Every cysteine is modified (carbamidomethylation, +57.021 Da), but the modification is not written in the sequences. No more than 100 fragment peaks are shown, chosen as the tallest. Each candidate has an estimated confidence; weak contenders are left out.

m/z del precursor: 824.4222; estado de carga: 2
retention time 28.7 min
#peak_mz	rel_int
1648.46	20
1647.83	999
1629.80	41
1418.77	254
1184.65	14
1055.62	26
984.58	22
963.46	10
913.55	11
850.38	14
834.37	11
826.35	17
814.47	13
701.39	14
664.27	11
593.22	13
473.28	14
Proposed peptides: {"NDPHEAAVLIDNAIR": "99%"}
Elemental formula: C70H114N22O24 | Theoretical neutral mass: 1646.8376 Da | Precursor error: -4.7 ppm | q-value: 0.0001 | Taxon: Periconia digitata | Observed mass: 1646.830 Da | Cleavage: one end was not made by the enzyme | Order not shown by the fragments: N1-D2, P3-H4, I10-D11, N12-R15
Fragment ions:
473.28: y4
593.22: b5
664.27: b6
701.39: y6
814.47: y7
834.37: b8
913.55: y8
984.58: y9
1055.62: y10
1184.65: y11
1418.77: y13
1647.83: prec

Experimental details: The sample was obtained from Periconia digitata. Experimental condition: strain: Y3 (CNCM I-4278); material: mycelium. The enzyme used for digestion was trypsin. Instrument for these spectra: timsTOF Pro.